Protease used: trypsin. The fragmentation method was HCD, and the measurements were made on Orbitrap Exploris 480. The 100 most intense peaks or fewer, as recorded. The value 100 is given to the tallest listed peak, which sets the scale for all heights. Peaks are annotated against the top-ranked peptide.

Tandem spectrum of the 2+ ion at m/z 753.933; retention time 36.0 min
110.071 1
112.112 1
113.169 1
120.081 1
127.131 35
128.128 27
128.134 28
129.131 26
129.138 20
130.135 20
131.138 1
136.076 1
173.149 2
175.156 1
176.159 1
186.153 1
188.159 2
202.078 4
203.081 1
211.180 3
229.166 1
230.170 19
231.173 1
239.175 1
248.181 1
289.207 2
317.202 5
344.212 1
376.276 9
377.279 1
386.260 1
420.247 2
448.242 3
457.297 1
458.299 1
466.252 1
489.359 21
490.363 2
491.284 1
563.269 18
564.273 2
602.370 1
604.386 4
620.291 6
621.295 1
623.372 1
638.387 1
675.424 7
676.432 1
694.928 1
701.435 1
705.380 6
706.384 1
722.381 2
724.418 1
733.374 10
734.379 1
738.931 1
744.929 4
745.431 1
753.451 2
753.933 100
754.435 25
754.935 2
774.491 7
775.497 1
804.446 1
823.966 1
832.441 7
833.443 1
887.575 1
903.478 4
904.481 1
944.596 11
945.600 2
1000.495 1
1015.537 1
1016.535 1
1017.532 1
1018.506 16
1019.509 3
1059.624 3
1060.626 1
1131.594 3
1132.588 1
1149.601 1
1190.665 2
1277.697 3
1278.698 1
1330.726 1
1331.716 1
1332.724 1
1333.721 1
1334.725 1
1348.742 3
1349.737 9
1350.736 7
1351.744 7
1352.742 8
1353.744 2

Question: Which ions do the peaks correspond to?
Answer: 753.933 = prec²⁺, 127.131 = tag reporter, 128.134 = tag reporter, 128.128 = tag reporter, 129.131 = tag reporter, 754.435 = prec²⁺ 13C, 489.359 = y2, 130.135 = tag reporter, 129.138 = tag reporter, 230.170 = tag ion, 563.269 = b3, 1018.506 = b8, 944.596 = y7, 733.374 = b5, 376.276 = y1, 832.441 = b6, 774.491 = y5, 675.424 = y4, 620.291 = b4, 705.380 = a5, 317.202 = b1, 744.929 = prec-H2O²⁺, 604.386 = y3, 903.478 = b7, 1019.509 = b8 13C, 448.242 = b2, 1131.594 = b9, 1059.624 = y8, 1190.665 = y9, 490.363 = y2 13C, 754.935 = prec²⁺ 13C2, 945.600 = y7 13C, 420.247 = a2, 564.273 = b3 13C, 289.207 = a1, 745.431 = prec-H2O²⁺ 13C, 231.173 = tag ion 13C, 734.379 = b5 13C, 377.279 = y1 13C, 887.575 = y6, 833.443 = b6 13C, 804.446 = a6, 131.138 = tag reporter, 775.497 = y5 13C, 676.432 = y4 13C, 1000.495 = b8-H2O, 706.384 = a5 13C, 904.481 = b7 13C, 1132.588 = b9 13C, 621.295 = b4 13C, 1060.626 = y8 13C

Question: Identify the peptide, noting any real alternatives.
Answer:
* [TMT6plex]-SMDGIVADLK[TMT6plex], probability 99%